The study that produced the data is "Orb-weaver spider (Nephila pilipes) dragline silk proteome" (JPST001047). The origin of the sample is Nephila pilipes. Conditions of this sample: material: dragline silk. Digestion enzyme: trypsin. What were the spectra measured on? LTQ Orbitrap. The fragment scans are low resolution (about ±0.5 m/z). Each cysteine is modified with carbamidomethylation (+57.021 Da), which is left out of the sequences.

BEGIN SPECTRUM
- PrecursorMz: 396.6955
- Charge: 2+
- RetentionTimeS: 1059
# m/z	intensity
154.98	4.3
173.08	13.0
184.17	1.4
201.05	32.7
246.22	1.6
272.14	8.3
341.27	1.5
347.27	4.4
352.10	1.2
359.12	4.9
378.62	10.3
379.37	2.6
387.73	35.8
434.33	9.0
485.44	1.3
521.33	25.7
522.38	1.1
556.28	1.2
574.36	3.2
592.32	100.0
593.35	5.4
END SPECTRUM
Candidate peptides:
#1 AEASSTAR | 0.99
Mods: none
Elemental formula: C30H53N11O14
Monoisotopic mass: 791.3773 Da
Explained intensity: 91%
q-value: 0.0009
Protein match: Uncharacterized protein (NPIL_72661, A0A8X6MMH5)
Species: Nephila pilipes
Neutral mass: 791.376 Da
Order not fixed by the main ion series: A1-E2, A7-R8
Assigned peaks:
592.32  y6
387.73  precursor-H2O++
201.05  b2
521.33  y5
173.08  a2
434.33  y4
272.14  b3
593.35  y6 isotope
359.12  b4
347.27  y3
574.36  y6-H2O
246.22  y2
522.38  y5 isotope